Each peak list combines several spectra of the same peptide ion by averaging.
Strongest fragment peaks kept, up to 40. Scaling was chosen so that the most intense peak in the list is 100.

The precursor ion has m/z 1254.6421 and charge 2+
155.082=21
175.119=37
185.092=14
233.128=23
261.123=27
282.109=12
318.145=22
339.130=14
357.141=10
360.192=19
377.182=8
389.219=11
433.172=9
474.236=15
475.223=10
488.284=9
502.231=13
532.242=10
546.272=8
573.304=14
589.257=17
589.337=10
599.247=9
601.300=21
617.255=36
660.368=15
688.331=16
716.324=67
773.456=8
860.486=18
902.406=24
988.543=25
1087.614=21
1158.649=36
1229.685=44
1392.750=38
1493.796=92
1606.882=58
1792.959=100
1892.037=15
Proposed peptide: DPSGPYVWITYAAVQSLATALER 99%
Theoretical neutral mass: 2507.2696 Da | Explained intensity: 91% | Cleavages seen: 15 of 22 | Protein's organism: Escherichia coli
Fragment assignments: 1792.959: y16, 1493.796: y14, 716.324: b7, 1606.882: y15, 1229.685: y12, 1392.750: y13, 175.119: y1, 617.255: b6, 1158.649: y11, 261.123: int(PY), 988.543: y9, 902.406: b8, 233.128: int(PY-CO), 318.145: int(GPY), 155.082: int(GP), 601.300: int(PSGPYV), 1087.614: y10, 360.192: int(PYV), 860.486: y8, 589.257: a6, 688.331: a7, 1892.037: y17, 660.368: y6, 339.130: b4-H2O, 185.092: a2, 502.231: int(PSGPY), 282.109: b3-H2O, 357.141: b4, 599.247: b6-H2O, 488.284: y4, 773.456: y7, 546.272: int(PYVW)

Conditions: The specimen is from Escherichia coli. Fragmentation type: HCD.